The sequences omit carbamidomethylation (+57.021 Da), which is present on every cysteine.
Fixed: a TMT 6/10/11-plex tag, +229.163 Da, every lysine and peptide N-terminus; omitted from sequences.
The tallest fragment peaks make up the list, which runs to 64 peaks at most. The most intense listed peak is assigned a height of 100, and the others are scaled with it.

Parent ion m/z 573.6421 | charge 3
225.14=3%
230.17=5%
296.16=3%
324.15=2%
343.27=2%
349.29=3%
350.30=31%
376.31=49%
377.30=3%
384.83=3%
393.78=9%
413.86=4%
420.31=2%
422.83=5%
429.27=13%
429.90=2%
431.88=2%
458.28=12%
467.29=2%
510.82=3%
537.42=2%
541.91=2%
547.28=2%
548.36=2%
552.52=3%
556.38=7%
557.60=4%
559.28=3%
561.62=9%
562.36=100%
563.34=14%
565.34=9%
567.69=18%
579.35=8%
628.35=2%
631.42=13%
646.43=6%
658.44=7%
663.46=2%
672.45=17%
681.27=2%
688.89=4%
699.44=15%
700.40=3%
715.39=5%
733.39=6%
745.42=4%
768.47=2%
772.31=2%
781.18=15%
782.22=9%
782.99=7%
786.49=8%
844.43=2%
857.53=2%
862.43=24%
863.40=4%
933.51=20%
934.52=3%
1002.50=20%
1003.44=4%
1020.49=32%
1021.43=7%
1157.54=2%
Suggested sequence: LDTSSEASHWK (0.99)
Chemical formula: C70[13C]8H121N17[15N]2O24 | Error: +0.2 ppm | Cleavages seen: 10 of 10 | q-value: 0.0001 | Order taken from the database: none
Annotated peaks: y1 at 376.31 | y2 at 562.36 | y3 at 699.44 | y3 2+ at 350.30 | y4 at 786.49 | y4 2+ at 393.78 | y5 at 857.53 | y5 2+ at 429.27 | y9 2+ at 631.42 | y10 2+ at 688.89 | b1 at 343.27 | b2 at 458.28 | b3 at 559.28 | b4 at 646.43 | b5 at 733.39 | b6 at 862.43 | b7 at 933.51 | b7 2+ at 467.29 | b8 at 1020.49 | b8 2+ at 510.82 | b9 at 1157.54 | b9 2+ at 579.35 | b10 2+ at 672.45 | y4-H2O at 768.47 | y5-H2O 2+ at 420.31 | b5-H2O at 715.39 | b6-H2O at 844.43 | b6-H2O 2+ at 422.83 | b8-H2O at 1002.50 | p-H2O 3+ at 567.69 | y1 M+1 at 377.30 | y2 M+1 at 563.34 | y3 M+1 at 700.40 | b6 M+1 at 863.40 | b7 M+1 at 934.52 | b8-H2O M+1 at 1003.44 | b8 M+1 at 1021.43

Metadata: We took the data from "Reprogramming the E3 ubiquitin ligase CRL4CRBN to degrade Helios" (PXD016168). Sample origin: Homo sapiens. Sample conditions: run type: fraction series; strain: Jurkat; material: cells; health: T-cell acute lymphoblastic leukemia cell line; time: 4 hours; tmt channels: vehicle (DMSO) x3, ALV1 1 µM, ALV2 1 µM; fraction: 6. The proteins were cleaved with trypsin. MS/MS on Orbitrap Fusion Lumos, fragmentation by CID. Fragment tolerance: 0.5 m/z.